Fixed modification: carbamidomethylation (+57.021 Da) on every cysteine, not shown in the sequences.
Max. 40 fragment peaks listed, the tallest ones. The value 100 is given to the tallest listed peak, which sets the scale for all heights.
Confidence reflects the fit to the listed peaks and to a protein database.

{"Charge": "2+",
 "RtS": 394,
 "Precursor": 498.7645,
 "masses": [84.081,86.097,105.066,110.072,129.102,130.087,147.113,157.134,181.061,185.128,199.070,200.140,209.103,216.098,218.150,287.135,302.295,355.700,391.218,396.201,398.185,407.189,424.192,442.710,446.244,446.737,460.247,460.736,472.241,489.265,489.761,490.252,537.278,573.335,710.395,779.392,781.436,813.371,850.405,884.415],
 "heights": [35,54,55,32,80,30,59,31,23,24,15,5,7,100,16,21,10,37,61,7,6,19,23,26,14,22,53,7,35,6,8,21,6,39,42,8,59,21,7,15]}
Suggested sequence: SQAHINAGAK - secure, 99%
Mods: none
Monoisotopic mass: 995.5148 Da
Share of listed intensity explained: 73%
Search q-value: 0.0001
Observed mass: 995.514 Da
Residues the ladder does not order: S1-Q2, N6-G8
What each peak is:
immonium K-NH3	84.081
immonium L/I	86.097
immonium H	110.072
y1-H2O	129.102
y1-NH3	130.087
y1	147.113
b2-NH3	199.070
y2-H2O	200.140
int(AH)	209.103
b2	216.098
y2	218.150
b3	287.135
y7++	355.700
y8++	391.218
a4	396.201
b4	424.192
y9-NH3++	446.737
y5	460.247
prec-H2O++	489.761
prec-NH3++	490.252
b5	537.278
y6	573.335
y7	710.395
y8	781.436

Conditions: Peptides were produced with trypsin as the protease.